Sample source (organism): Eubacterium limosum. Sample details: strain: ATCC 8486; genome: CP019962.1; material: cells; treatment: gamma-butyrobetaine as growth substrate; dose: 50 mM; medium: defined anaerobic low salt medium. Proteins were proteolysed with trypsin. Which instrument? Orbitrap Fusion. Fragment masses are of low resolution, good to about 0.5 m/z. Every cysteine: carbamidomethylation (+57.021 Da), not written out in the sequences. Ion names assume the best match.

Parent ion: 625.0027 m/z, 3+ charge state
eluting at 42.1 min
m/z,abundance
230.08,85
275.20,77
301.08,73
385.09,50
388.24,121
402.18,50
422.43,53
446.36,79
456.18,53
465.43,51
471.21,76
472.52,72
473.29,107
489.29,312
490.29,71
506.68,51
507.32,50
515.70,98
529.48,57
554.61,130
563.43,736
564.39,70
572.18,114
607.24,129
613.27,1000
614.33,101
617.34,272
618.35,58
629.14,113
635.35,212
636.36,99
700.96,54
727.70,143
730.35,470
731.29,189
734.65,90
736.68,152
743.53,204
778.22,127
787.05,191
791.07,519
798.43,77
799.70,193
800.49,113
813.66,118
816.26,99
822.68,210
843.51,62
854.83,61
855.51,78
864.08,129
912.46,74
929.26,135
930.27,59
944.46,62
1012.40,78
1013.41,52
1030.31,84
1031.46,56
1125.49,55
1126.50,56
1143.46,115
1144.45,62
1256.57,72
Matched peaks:
563.43 → b11-H2O++
791.07 → b15-H2O++
730.35 → y6
489.29 → y4
617.34 → y5
822.68 → y15++
743.53 → b14++
799.70 → b15++
787.05 → y14++
731.29 → y6 isotope
736.68 → y13++
929.26 → b9
864.08 → b16++
388.24 → y3
813.66 → y15-H2O++
1143.46 → b11
572.18 → b11++
629.14 → b12++
816.26 → b8
515.70 → b10++
230.08 → b2
1030.31 → b10
1012.40 → b10-H2O
275.20 → y2
471.21 → y4-H2O
301.08 → b3
1256.57 → b12
490.29 → y4 isotope
1144.45 → b11 isotope
944.46 → y8
843.51 → y7
930.27 → b9 isotope
618.35 → y5 isotope
529.48 → y9++
1126.50 → b11-NH3
1031.46 → b10 isotope
1125.49 → b11-H2O
700.96 → y12++
422.43 → y7++
506.68 → b10-H2O++
402.18 → b4
385.09 → b4-NH3
Candidates:
1. DNATADDIITLIQTIQK [99%]
Molecular formula: C80H137N21O30 | Precursor mass error: +1.2 ppm | Bonds covered: 13 of 16 | Protein: UDP-N-acetylenolpyruvoylglucosamine reductase (murB, A0AAC9QVK2) | Location: 267-283 | Organism: Eubacterium limosum | Precursor neutral mass: 1871.986 Da